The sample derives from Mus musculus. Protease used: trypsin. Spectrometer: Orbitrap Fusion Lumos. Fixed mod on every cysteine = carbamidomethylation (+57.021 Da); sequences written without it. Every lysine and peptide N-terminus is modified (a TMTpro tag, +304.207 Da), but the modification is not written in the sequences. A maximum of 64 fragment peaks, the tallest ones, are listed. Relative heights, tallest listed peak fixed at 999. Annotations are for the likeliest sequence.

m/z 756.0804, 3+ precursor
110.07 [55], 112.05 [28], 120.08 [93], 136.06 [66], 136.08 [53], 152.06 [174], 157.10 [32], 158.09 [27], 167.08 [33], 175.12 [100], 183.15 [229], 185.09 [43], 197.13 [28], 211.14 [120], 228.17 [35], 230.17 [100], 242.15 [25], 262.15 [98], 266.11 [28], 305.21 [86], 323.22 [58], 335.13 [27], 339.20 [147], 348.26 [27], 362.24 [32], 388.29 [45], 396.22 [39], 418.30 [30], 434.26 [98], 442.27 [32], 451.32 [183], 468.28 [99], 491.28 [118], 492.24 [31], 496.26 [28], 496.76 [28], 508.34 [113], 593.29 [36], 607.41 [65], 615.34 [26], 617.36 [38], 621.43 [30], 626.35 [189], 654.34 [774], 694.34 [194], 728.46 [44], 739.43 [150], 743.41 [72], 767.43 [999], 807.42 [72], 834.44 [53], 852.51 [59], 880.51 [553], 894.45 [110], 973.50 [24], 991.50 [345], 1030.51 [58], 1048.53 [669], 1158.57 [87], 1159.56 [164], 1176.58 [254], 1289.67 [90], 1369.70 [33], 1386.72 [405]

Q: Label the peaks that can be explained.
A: y1 175.12; y2 262.15; y4 492.24; y5 593.29; y6 694.34; y7 807.42; y8 894.45; y9 991.50; y9 2+ 496.26; y10 1048.53; y11 1176.58; y12 1289.67; y13 1386.72; b1 434.26; b2 491.28; b3 654.34; b4 767.43; b5 880.51; y1-NH3 158.09; y9-H2O 973.50; y10-H2O 1030.51; y11-H2O 1158.57; y11-NH3 1159.56; y13-NH3 1369.70; a3 626.35; a4 739.43; a5 852.51; PS-CO internal 157.10; PS-H2O internal 167.08; IP-CO internal 183.15; PS internal 185.09; IP internal 211.14; LQ internal 242.15; PLQ internal 339.20; PLQG internal 396.22; Imm-Y 136.08; tag ion 305.21; y9 2+ iso1 496.76

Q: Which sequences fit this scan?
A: EGYIIPLQGPSLTTTESR
Certainty: 0.99